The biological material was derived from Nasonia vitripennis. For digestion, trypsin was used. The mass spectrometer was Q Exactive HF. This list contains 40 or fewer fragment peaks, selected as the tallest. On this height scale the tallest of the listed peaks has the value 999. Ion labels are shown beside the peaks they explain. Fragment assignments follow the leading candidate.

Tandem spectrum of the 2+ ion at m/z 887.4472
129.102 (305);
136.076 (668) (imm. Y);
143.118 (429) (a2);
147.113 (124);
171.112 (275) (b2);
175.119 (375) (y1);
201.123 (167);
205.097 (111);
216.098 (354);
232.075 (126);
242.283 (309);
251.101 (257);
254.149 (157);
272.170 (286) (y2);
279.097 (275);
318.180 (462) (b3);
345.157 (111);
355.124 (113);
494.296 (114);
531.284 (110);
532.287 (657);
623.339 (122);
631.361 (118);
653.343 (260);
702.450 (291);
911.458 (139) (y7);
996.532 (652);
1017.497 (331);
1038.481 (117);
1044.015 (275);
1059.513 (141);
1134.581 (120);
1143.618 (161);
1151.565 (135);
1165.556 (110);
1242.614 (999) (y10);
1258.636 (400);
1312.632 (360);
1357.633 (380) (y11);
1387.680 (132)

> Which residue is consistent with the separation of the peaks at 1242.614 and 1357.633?
The residue matching the gap of 115.019 is aspartate (D), residue mass 115.027.

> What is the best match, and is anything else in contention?
IGFVDPSFYEFSLPR
Probability: 0.99
Looks chimeric with: GISQEDFPYLESLFK, charge 2, m/z 886.94; its peaks: y1 147.113, y4 494.296, y5 623.339, y8 996.532, y10 1258.636, y11 1387.680